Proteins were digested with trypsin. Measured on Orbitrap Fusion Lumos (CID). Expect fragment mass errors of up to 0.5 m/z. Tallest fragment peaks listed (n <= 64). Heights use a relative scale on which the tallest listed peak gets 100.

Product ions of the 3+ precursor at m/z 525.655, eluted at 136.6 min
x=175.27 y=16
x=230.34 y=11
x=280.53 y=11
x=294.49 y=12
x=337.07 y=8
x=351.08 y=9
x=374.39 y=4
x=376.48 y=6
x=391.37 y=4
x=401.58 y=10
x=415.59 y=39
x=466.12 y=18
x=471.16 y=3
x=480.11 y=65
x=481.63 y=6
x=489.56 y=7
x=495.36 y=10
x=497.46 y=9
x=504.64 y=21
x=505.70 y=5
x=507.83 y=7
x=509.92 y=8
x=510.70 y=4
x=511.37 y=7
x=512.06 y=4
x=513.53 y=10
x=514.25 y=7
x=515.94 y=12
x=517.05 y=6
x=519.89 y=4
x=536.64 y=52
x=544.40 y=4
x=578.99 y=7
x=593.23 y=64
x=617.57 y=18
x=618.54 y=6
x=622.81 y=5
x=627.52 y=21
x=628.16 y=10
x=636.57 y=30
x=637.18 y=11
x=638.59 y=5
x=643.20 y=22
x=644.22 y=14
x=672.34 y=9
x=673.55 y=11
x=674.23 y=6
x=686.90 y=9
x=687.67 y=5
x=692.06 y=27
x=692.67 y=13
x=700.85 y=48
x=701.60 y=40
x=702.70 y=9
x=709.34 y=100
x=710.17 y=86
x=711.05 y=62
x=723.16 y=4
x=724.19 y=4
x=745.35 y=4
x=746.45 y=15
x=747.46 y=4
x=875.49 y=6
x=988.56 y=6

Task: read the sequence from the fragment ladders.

The precursor is at m/z 525.655, its charge is 3+, and its neutral mass is 1573.943 Da.

y series from the C-terminal end, starting value H2O + H+ (19.018):
y1 175.27: +156.25 = R
y3 391.37: +216.10 = a gap that fits D + T, or E + S (order open)
y4 504.64: +113.27 = L/I
y5 617.57: +112.93 = L/I
y6 746.45: +128.88 = E
y7 875.49: +129.04 = E
y8 988.56: +113.07 = L/I
From: last y ion; to: whole peptide (MH+); difference: 586.39 = K(+229.16) with the terminal +229.16

Result: (tmt)-K(tmt)LEELL<216.10>R, incomplete where a mass is shown. Read L as L or I.

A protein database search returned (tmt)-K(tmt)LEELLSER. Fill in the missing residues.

216.10 Da is SE, whose residues add up to 216.075.
Peptide mass: 1573.945 Da (calculated).

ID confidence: firm
Fragment annotation:
y1 +R 175.27
y3 +SE 391.37
y4 +L 504.64
y5 +L 617.57
y6 +E 746.45
y7 +E 875.49
y8 +L 988.56
b1++ +(tmt)-K(tmt) 294.49
b2++ +L 351.08
b3++ +E 415.59
b4++ +E 480.11
b5++ +L 536.64
b6++ +L 593.23
b7++ +S 636.57
b7-H2O++ 627.52
b8-H2O++ 692.06
b2 or b8++ 700.85
y4 13C 505.70
y5 13C 618.54
y6 13C 747.46